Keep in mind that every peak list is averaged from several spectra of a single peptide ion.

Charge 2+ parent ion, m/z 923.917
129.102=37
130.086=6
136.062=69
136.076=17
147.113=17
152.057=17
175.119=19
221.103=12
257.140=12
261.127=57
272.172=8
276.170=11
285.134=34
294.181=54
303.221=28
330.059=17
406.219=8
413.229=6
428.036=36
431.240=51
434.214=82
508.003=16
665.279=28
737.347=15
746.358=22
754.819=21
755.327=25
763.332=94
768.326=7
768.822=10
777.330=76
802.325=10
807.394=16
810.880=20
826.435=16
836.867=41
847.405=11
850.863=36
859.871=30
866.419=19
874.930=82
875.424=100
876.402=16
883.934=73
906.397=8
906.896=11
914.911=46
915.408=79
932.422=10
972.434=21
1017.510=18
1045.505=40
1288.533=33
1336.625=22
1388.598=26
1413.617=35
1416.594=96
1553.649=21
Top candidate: YNRPSQEGLY(ph)QHFK [99%]
Mods: phosphorylation on Y10 | Matched intensity: 60%
Matched peaks:
147.11 → y1
294.18 → y2
431.24 → y3
802.33 → y5
915.41 → y6
972.43 → y7
1413.62 → y11
434.21 → b3
746.36 → b6
932.42 → b8
1045.51 → b9
1288.53 → b10
1416.59 → b11
1553.65 → b12
777.33 → b12++
850.86 → b13++
129.10 → y1-H2O
130.09 → y1-NH3
276.17 → y2-H2O
413.23 → y3-H2O
768.33 → b12-H2O++
768.82 → b12-NH3++
406.22 → a3
1017.51 → a9
1388.60 → a11
874.93 → precursor-H3PO4++
914.91 → precursor-H2O++
257.14 → internal-HF-CO
285.13 → internal-HF
136.08 → imm. Y
875.42 → precursor-H3PO4++ 13C

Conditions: The material is from Escherichia coli. The fragments were produced by HCD.